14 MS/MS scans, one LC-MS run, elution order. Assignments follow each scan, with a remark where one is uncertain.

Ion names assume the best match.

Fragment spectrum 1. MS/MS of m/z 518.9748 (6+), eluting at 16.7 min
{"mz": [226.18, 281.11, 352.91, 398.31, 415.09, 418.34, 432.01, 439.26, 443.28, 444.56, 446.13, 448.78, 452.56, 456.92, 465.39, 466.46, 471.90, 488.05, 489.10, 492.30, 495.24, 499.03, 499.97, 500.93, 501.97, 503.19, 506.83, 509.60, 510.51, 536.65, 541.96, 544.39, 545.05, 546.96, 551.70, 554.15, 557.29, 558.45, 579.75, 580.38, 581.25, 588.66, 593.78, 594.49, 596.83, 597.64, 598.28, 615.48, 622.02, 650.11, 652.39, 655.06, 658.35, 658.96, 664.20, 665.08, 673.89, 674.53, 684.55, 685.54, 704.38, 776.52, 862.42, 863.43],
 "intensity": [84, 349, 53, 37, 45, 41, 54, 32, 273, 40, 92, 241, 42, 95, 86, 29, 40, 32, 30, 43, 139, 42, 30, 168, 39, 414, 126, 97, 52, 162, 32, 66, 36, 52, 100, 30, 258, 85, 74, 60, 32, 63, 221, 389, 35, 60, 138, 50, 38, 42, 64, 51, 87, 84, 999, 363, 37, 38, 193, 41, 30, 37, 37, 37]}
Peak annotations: 398.31 is y4, 862.42 is y9, 652.39 is b8, 594.49 is b14^2, 658.35 is b15^2, 551.70 is b19^3, 226.18 is y2-18, 492.30 is b6-18, 664.20 is y21^3 or y14^2
Top hit: AAAAKPAAPKPAAAKPAAPQPAAPKPAAPKPGPK at M+3
Estimated confidence: very high

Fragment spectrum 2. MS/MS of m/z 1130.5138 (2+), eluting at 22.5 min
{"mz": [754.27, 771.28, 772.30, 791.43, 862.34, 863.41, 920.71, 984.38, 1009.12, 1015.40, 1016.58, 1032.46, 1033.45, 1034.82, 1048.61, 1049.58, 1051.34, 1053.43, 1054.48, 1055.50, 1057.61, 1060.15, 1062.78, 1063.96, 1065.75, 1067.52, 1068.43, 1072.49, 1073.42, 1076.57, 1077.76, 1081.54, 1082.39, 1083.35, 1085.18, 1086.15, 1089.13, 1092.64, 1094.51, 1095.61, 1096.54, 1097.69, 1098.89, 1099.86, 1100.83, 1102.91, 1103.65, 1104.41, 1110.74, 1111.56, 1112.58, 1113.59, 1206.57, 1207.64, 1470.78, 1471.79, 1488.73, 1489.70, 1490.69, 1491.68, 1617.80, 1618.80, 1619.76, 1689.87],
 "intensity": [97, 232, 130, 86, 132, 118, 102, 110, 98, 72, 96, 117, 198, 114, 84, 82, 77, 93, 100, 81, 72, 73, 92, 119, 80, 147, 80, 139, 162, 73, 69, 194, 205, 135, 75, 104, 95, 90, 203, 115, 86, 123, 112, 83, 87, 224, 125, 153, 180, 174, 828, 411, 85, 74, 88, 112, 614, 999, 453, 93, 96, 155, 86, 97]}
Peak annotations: 791.43 is y9, 862.34 is y10, 1048.61 is y12, 1206.57 is y14, 1488.73 is y17, 1617.80 is y18, 1072.49 is y23^2, 771.28 is b7, 1053.43 is b10, 754.27 is b7-17, 1082.39 is a11, 772.30 is b7 isotope, 1207.64 is y14 isotope
Top hit: DQQQAAEPGQGTSVAGTGEDAGGK at M+1
Estimated confidence: moderate

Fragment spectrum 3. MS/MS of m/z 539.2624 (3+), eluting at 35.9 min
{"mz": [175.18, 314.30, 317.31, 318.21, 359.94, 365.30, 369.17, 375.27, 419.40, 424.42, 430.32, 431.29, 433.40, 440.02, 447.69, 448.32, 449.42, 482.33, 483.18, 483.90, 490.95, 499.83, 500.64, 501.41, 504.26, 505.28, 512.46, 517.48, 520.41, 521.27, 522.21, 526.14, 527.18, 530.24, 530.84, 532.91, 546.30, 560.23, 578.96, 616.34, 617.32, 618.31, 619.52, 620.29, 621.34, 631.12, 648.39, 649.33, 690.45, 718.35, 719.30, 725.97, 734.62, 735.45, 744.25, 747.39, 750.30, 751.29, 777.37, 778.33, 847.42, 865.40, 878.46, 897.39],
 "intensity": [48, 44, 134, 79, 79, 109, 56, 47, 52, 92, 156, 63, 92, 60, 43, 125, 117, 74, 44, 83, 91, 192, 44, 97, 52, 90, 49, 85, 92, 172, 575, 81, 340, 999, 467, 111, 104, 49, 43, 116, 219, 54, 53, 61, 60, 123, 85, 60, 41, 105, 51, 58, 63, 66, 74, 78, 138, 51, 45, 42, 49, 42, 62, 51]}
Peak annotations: 317.31 is y3, 546.30 is y5, 617.32 is y6, 718.35 is y7, 865.40 is y8, 433.40 is y8^2, 750.30 is b6, 897.39 is b7, 499.83 is b8^2, 847.42 is y8-18, 424.42 is y8-18^2, 517.48 is y10-18^2, 490.95 is b8-18^2, 526.14 is y10^2 or b9-18^2, 532.91 is p-18^3, 618.31 is y6 isotope, 719.30 is y7 isotope, 751.29 is b6 isotope
Top hit: FRMEGEFTADNVAK at M+1
Estimated confidence: high

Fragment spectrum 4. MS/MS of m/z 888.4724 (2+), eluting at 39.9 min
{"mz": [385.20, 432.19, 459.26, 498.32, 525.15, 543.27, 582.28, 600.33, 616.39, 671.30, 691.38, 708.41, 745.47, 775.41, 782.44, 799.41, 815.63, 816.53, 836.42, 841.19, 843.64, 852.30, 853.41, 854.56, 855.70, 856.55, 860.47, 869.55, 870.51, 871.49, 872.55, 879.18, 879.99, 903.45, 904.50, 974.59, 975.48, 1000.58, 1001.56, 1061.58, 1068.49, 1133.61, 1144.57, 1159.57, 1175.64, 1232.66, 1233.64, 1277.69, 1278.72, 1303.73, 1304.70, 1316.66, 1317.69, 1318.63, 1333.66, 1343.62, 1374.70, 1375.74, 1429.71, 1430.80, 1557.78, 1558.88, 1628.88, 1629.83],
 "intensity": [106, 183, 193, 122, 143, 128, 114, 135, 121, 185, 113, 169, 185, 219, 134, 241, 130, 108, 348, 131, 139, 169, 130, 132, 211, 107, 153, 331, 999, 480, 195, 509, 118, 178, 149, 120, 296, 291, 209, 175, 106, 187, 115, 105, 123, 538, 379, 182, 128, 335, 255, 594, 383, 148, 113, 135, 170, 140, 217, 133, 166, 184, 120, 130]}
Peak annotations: 459.26 is y4, 775.41 is y8, 1277.69 is y12, 385.20 is b3, 498.32 is b4, 708.41 is b6, 1000.58 is b8, 1144.57 is b10, 1316.66 is b12, 1429.71 is b13, 1557.78 is b14, 1628.88 is b15, 691.38 is b6-17, 854.56 is b7-17, 879.18 is p-18^2, 1001.56 is b8 isotope, 1278.72 is y12 isotope, 1317.69 is b12 isotope, 1430.80 is b13 isotope, 1558.88 is b14 isotope, 1629.83 is b15 isotope
Top hit: RVELPLYEGSGDIQAK at M+1
Estimated confidence: very high

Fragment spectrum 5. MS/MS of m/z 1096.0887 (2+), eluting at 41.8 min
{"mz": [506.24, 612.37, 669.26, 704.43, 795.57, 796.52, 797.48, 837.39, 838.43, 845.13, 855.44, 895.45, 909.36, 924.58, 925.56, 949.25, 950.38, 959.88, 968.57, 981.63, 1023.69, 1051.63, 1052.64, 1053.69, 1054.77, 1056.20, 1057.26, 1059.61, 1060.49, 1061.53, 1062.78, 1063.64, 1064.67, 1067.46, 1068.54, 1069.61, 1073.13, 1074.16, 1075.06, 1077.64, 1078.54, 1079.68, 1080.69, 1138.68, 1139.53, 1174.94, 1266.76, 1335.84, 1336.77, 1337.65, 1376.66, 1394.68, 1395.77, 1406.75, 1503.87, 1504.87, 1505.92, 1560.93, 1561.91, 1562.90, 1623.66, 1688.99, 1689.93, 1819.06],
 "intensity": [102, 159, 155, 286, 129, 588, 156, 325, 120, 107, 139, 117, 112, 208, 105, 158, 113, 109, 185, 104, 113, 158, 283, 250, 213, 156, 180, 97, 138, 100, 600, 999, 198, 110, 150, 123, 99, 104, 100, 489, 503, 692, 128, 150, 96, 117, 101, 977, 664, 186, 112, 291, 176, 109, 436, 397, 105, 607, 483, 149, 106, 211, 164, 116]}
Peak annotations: 796.52 is y7, 924.58 is y8, 1052.64 is y9, 1335.84 is y12, 1406.75 is y13, 1503.87 is y14, 1560.93 is y15, 1688.99 is y17, 845.13 is y17^2, 1023.69 is y22^2, 855.44 is b12, 1138.68 is b15, 1266.76 is b16, 1394.68 is b17, 612.37 is b9-18, 669.26 is b10-18, 837.39 is b12-18, 1376.66 is b17-18, 797.48 is y7 isotope, 838.43 is b12-18 isotope, 925.56 is y8 isotope, 1139.53 is b15 isotope, 1336.77 is y12 isotope, 1395.77 is b17 isotope, 1504.87 is y14 isotope, 1561.91 is y15 isotope, 1689.93 is y17 isotope
Top hit: GSGATGAGAGPAPSVQQPNLVVVR at M+1
Estimated confidence: very high

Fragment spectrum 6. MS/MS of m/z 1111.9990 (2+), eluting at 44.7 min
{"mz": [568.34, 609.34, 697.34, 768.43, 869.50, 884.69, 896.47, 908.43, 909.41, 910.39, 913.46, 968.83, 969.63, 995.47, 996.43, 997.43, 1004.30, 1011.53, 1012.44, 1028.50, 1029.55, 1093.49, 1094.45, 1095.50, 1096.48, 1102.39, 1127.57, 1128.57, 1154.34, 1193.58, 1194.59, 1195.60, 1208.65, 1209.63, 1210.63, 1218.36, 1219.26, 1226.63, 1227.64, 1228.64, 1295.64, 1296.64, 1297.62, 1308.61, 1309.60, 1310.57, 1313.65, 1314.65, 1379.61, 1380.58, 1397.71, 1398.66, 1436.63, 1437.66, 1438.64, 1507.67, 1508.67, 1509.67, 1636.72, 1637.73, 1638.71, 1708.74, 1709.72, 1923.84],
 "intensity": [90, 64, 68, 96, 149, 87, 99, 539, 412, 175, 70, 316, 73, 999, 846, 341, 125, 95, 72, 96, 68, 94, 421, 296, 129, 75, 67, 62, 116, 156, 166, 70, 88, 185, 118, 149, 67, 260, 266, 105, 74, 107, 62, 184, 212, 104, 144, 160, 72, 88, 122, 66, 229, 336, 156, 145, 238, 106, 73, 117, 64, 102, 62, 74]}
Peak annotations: 609.34 is y5, 908.43 is y8, 995.47 is y9, 1094.45 is y10, 1193.58 is y11, 1308.61 is y12, 1379.61 is y13, 1436.63 is y14, 1507.67 is y15, 1636.72 is y16, 913.46 is b10, 1028.50 is b11, 1127.57 is b12, 1226.63 is b13, 1313.65 is b14, 568.34 is b6-17, 697.34 is b7-17, 768.43 is b8-17, 896.47 is b10-17, 1208.65 is b13-18, 1209.63 is b13-17, 1295.64 is b14-18, 1296.64 is b14-17, 1011.53 is y20^2 or b11-17, 1029.55 is b11 isotope, 1095.50 is y10 isotope, 1210.63 is b13-17 isotope, 1297.62 is b14-17 isotope
Top hit: QAVSQAEAGADVVSPSDMMDGR at M+2
Estimated confidence: very high

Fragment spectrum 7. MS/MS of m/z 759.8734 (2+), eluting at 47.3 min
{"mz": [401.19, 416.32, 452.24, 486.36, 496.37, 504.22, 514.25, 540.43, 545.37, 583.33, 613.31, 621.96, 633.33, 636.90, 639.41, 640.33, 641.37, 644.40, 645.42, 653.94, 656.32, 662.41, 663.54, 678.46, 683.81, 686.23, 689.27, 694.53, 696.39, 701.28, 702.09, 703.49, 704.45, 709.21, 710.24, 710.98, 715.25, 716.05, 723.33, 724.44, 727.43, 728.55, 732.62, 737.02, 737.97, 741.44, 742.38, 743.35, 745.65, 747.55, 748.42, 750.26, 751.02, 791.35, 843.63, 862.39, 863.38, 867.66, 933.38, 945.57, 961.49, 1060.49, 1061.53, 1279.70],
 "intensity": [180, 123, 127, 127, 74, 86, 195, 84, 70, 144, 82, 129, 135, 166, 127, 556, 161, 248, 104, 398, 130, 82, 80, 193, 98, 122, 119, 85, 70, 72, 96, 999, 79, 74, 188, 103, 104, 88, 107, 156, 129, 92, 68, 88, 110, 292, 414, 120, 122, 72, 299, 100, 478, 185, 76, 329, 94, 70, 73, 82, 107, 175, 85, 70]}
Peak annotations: 504.22 is y4, 633.33 is y5, 791.35 is y7, 862.39 is y8, 961.49 is y9, 545.37 is y10^2, 702.09 is y13^2, 656.32 is b6, 727.43 is b7, 709.21 is b7-18, 710.24 is b7-17, 401.19 is a4, 750.26 is p-18^2, 863.38 is y8 isotope
Top hit: DIEAQVASAEDLEK at M+1
Estimated confidence: very high

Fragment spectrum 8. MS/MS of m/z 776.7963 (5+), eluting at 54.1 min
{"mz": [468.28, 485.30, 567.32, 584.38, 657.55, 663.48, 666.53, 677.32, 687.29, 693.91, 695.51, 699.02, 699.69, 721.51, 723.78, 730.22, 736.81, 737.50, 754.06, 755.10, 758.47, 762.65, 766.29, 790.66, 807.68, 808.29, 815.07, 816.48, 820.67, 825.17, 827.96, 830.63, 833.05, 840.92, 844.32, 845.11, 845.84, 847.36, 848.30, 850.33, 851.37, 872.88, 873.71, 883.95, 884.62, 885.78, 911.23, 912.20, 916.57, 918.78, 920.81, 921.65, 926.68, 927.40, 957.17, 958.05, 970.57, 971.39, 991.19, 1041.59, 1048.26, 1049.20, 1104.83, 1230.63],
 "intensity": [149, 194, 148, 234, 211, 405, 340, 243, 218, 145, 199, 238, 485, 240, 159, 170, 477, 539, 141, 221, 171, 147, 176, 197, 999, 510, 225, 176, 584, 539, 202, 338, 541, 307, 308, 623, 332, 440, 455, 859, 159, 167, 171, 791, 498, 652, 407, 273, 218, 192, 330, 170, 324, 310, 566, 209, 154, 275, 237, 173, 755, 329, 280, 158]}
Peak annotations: 758.47 is y6, 755.10 is y12^2, 790.66 is y13^2, 911.23 is y16^2, 991.19 is y17^2, 1048.26 is y18^2, 1104.83 is y19^2, 736.81 is y19^3, 807.68 is y21^3, 850.33 is y22^3, 926.68 is y24^3, 485.30 is b5, 584.38 is b6, 971.39 is b10, 1230.63 is b12, 468.28 is b5-17, 567.32 is b6-17, 883.95 is y23^3 or b17-18^2
Top hit: TVGNIVTGNDMQTQVIINC[+57.0215]GALAC[+57.0215]LHNLLMTNHKK at M+1
Estimated confidence: high

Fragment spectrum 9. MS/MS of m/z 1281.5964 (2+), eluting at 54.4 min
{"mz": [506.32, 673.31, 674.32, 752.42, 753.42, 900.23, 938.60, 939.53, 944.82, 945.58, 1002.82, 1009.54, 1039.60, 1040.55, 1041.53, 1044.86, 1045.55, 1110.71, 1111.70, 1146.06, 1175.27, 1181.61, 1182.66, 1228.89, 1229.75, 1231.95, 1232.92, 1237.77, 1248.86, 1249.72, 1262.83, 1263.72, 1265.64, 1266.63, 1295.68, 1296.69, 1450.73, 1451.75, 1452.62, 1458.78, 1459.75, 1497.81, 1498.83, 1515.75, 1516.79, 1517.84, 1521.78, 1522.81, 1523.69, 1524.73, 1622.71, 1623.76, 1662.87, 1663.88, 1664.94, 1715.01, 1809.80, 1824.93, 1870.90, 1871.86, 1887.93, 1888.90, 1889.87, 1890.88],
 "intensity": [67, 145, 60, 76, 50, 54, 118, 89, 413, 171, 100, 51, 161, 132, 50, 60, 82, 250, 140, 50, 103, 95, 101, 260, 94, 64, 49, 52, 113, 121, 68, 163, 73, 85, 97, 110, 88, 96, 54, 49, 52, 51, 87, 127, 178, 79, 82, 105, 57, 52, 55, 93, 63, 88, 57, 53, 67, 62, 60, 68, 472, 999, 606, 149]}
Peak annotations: 506.32 is y4, 938.60 is y8, 1039.60 is y9, 1110.71 is y10, 1181.61 is y11, 1295.68 is y12, 1458.78 is y13, 1515.75 is y14, 1887.93 is y17, 944.82 is y17^2, 673.31 is b6, 1045.55 is b9, 1265.64 is b11, 1450.73 is b13, 1521.78 is b14, 1622.71 is b15, 1497.81 is y14-18, 1498.83 is y14-17, 1870.90 is y17-17, 674.32 is b6 isotope, 939.53 is y8 isotope, 1040.55 is y9 isotope, 1111.70 is y10 isotope, 1451.75 is b13 isotope, 1459.75 is y13 isotope, 1871.86 is y17-17 isotope
Top hit: VLEMAEPQM[+15.9949]GYNAATGEFVDMIK at M+2
Estimated confidence: moderate
Next best: VLEMAEPQM[+15.9949]GYN[+0.9840]AATGEFVDMIK at M+1 (very low); VLEMAEPQ[+0.9840]M[+15.9949]GYNAATGEFVDMIK at M+1 (very low)

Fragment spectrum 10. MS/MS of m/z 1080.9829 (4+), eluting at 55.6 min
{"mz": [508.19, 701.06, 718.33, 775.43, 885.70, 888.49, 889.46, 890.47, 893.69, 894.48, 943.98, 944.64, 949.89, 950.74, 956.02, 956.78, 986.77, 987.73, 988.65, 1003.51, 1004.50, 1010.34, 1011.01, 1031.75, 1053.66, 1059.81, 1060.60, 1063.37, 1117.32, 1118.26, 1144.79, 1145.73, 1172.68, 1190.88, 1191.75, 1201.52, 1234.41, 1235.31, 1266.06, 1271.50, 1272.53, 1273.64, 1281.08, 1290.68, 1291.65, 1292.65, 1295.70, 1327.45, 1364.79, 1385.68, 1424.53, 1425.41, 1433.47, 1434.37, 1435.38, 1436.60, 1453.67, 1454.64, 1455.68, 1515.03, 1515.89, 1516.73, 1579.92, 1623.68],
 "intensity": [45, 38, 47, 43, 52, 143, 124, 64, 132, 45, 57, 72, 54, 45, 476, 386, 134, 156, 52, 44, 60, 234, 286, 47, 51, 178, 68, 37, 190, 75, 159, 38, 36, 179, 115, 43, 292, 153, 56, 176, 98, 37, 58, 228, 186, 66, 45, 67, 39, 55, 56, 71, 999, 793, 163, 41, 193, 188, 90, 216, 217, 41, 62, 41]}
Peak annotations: 944.64 is y17^2, 1031.75 is y19^2, 1059.81 is y20^2, 1117.32 is y21^2, 1190.88 is y22^2, 1234.41 is y23^2, 1433.47 is y26^2, 956.02 is y26^3, 1515.03 is y27^2, 1579.92 is y28^2, 1144.79 is y31^3, 1271.50 is y35^3, 508.19 is b4, 718.33 is b6, 775.43 is b7, 888.49 is b8, 1003.51 is b9, 1290.68 is b12, 1453.67 is b13, 1295.70 is b24^2, 1291.65 is b12 isotope, 1454.64 is b13 isotope
Top hit: C[+57.0215]FEAPLGLDASEYPDWSFDGSSTGQAEGNN[+0.9840]SDC[+57.0215]ILRPVR at M+2
Estimated confidence: low
Next best: C[+57.0215]FEAPLGLDASEYPDWSFDGSSTGQAEGN[+0.9840]NSDC[+57.0215]ILRPVR at M+2 (very low); C[+57.0215]FEAPLGLDASEYPDWSFDGSSTGQ[+0.9840]AEGNNSDC[+57.0215]ILRPVR at M+2 (very low)

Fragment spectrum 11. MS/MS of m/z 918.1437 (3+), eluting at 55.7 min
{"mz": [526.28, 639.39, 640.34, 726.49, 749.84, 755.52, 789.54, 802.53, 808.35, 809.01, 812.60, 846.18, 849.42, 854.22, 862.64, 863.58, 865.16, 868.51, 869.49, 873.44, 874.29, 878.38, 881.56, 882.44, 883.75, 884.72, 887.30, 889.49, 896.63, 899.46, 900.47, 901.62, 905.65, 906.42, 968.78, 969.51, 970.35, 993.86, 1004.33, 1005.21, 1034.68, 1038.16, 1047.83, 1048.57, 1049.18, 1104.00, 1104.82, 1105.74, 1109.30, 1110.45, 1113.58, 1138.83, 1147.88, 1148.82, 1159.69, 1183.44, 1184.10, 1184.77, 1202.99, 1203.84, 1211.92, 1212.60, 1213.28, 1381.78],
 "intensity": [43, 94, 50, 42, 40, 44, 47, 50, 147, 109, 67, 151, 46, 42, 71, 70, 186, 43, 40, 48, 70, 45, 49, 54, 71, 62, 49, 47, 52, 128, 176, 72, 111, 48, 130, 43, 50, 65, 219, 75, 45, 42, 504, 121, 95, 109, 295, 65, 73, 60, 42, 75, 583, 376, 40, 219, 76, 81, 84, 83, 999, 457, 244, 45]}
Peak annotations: 639.39 is y5, 862.64 is y14^2, 968.78 is y16^2, 1004.33 is y17^2, 1047.83 is y18^2, 1104.00 is y19^2, 1147.88 is y20^2, 1183.44 is y21^2, 1211.92 is y22^2, 808.35 is y22^3, 846.18 is y23^3, 865.16 is y24^3, 849.42 is y7-18, 526.28 is b7-18, 640.34 is y5 isotope
Top hit: TGGIGASLSAVIHESLFNELDHEVVR at M+2
Estimated confidence: high

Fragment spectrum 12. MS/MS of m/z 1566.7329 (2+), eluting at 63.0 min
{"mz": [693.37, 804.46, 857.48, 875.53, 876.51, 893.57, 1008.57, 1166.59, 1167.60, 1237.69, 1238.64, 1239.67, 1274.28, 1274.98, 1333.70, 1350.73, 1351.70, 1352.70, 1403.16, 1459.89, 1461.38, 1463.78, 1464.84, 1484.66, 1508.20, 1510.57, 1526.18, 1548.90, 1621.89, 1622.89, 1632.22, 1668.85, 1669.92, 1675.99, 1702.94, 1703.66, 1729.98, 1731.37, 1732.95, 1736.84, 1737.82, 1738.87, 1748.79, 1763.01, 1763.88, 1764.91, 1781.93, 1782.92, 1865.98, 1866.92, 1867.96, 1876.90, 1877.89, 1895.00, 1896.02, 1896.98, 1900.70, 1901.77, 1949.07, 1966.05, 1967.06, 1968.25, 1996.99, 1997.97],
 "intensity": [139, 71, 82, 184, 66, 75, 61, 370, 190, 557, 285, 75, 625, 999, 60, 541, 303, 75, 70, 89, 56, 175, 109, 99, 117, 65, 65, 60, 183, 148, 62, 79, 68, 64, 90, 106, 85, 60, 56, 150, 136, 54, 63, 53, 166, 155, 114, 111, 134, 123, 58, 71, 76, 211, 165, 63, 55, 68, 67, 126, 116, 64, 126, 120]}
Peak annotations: 693.37 is y6, 893.57 is y8, 1008.57 is y9, 1166.59 is y11, 1237.69 is y12, 1350.73 is y13, 1463.78 is y14, 1621.89 is y16, 1736.84 is y17, 1865.98 is y18, 1996.99 is y19, 804.46 is b7, 875.53 is b8, 1668.85 is b15, 1781.93 is b16, 1895.00 is b17, 1966.05 is b18, 1333.70 is y13-17, 857.48 is b8-18, 1763.88 is b16-18, 1876.90 is b17-18, 1167.60 is y11 isotope, 1238.64 is y12 isotope, 1351.70 is y13 isotope, 1464.84 is y14 isotope, 1622.89 is y16 isotope, 1669.92 is b15 isotope, 1737.82 is y17 isotope, 1764.91 is b16-18 isotope, 1782.92 is b16 isotope, 1866.92 is y18 isotope, 1877.89 is b17-18 isotope, 1896.02 is b17 isotope, 1967.06 is b18 isotope, 1997.97 is y19 isotope
Top hit: DVISELFAPYMEDGTIIAGTDSITC[+57.0215]NGNK at M+1
Estimated confidence: high

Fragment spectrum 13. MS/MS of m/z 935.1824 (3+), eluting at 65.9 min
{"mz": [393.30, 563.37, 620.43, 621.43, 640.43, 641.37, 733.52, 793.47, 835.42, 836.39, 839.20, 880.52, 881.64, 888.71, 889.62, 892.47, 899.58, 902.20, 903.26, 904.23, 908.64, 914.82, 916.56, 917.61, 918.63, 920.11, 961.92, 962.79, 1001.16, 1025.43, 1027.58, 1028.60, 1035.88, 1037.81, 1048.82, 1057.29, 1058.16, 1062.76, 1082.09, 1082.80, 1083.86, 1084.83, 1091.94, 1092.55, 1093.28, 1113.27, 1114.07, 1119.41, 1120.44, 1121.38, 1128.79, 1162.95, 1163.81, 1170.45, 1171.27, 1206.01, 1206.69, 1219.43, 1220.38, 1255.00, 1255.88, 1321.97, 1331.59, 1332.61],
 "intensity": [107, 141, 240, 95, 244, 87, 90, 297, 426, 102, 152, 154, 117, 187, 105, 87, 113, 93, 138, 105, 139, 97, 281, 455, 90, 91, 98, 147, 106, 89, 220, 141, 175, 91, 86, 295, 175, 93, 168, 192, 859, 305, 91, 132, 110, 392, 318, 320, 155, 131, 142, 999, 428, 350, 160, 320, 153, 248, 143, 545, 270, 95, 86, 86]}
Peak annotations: 393.30 is y3, 563.37 is y5, 620.43 is y6, 733.52 is y7, 880.52 is y8, 1027.58 is y9, 1255.00 is y12, 1082.09 is y21^2, 640.43 is b7, 839.20 is b18^2, 888.71 is b19^2, 1035.88 is b21^2, 1092.55 is b22^2, 1170.45 is b24^2, 1206.01 is b25^2, 621.43 is y6 isotope, 641.37 is b7 isotope, 1028.60 is y9 isotope, 1255.88 is y12 isotope
Top hit: GIALEGVPNEPVTLSAGAVFFIGVAFAR at M+1
Estimated confidence: high

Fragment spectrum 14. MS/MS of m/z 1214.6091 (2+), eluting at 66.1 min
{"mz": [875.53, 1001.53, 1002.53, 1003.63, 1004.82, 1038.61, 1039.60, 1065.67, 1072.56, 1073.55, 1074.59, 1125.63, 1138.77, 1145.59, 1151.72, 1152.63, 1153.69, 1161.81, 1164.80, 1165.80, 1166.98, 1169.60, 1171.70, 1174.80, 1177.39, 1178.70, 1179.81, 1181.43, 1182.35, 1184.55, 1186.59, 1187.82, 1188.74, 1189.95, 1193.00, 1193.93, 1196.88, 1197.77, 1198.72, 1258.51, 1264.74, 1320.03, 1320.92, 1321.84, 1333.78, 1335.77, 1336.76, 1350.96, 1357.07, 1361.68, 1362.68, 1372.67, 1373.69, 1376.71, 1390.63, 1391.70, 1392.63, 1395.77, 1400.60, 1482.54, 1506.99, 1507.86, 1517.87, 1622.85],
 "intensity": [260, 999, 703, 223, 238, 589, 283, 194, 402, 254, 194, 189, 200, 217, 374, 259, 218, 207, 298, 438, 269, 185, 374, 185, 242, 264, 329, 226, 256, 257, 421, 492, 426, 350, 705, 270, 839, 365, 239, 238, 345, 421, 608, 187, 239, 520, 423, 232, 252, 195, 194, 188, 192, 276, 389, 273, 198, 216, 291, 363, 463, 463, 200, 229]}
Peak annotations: 875.53 is y8, 1038.61 is y9, 1151.72 is y10, 1264.74 is y11, 1335.77 is y12, 1622.85 is y15, 1145.59 is b11-18, 1039.60 is y9 isotope, 1152.63 is y10 isotope, 1336.76 is y12 isotope
Top hit: LC[+57.0215]SLDSETSVALLYEITATANR at M+1
Estimated confidence: high

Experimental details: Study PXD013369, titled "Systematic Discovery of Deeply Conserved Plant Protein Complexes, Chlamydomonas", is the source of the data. Derived from Chlamydomonas reinhardtii. Co-fractionation mass spectrometry (CF-MS) of Chlamydomonas reinhardtii native protein extracts, used to find conserved plant protein complexes. Whole-organism extract of strain UTEX 90 was separated by size exclusion and by ion exchange chromatography. An attempted nuclear extract of the cell-wall-less strain UTEX 2337 was separated by size exclusion. Each fraction was analysed by LC-MS/MS. Sample details: run type: fraction series; material: whole cells; fraction: 50. Protein cleavage by trypsin. Which fragmentation method? CID. Low-resolution MS/MS; allow 0.5 m/z on fragment masses.